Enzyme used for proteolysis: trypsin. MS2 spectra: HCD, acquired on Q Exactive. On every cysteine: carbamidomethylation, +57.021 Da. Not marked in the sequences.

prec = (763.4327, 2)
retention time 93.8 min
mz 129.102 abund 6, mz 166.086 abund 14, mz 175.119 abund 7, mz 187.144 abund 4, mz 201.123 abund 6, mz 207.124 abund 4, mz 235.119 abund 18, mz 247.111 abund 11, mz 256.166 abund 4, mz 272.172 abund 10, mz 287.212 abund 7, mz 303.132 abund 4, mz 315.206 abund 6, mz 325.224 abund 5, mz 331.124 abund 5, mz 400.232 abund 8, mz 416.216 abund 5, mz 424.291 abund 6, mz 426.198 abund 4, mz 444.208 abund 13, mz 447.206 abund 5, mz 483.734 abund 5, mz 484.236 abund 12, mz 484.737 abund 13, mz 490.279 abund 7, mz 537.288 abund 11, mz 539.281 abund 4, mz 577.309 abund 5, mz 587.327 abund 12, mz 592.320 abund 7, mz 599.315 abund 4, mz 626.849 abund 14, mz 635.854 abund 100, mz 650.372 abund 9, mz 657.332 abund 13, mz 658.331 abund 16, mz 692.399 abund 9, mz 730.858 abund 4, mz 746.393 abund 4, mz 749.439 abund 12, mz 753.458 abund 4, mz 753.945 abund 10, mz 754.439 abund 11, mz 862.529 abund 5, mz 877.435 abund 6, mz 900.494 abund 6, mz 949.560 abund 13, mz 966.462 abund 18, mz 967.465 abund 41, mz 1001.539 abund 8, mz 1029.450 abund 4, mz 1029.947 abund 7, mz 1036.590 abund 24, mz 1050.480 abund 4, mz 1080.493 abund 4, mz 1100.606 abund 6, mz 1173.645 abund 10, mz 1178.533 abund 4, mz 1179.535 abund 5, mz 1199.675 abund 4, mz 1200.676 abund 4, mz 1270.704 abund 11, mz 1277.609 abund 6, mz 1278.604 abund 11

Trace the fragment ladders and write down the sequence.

Converting the precursor at m/z 763.4327 (2+) to neutral mass gives 1524.851 Da.

y series read C-terminus first; origin at water plus a proton (19.018):
y1 175.119: +156.101 = R
y2 272.172: +97.053 = P
y3 400.232: +128.060 = Q
y4 537.288: +137.056 = H
y5 650.372: +113.084 = L/I
y6 749.439: +99.067 = V
y7 862.529: +113.090 = L/I
y8 949.560: +87.031 = S
y9 1036.590: +87.030 = S
y10 1173.645: +137.055 = H
y11 1270.704: +97.059 = P
Subtract the last y ion from the whole peptide (MH+): 255.15 = a gap consistent with R + V

b ions, from the N-terminus, starting at a proton (1.007):
b 256.166: +255.159 = a gap consistent with R + V
b 490.279: +234.113 = a gap consistent with A + Y, or F + S, or H + P
b 577.309: +87.030 = S

These steps get as far as [255.159 Da]PHSSLVLHQPR, leaving the gaps open. Mass does not tell L from I, so L stands for either.

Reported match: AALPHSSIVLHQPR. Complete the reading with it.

- AAL: calculated 255.158, observed 255.159
The whole peptide comes to 1524.852 Da, against 1524.851 measured.

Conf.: 0.99
Ion assignments: 635.85 is y(11) 2+ | 1036.59 is y(9) | 235.12 is internal-PH | 626.85 is y(11)-H2O 2+ | 949.56 is y(8) | 749.44 is y(6) | 587.33 is y(10) 2+ | 1270.70 is y(11) | 537.29 is y(4) | 272.17 is y(2) | 1173.65 is y(10) | 650.37 is y(5) | 692.40 is y(12) 2+ | 400.23 is y(3) | 175.12 is y(1) | 490.28 is b(5) | 201.12 is internal-SI | 862.53 is y(7) | 577.31 is b(6) | 207.12 is internal-PH-CO | 256.17 is b(3)
Another precursor seems to contribute: KPVVVTGALQTPTGR (2+), giving 325.22 is b(3) | 424.29 is b(4) | 900.49 is y(9) | 1001.54 is y(10) | 1100.61 is y(11) | 1199.68 is y(12)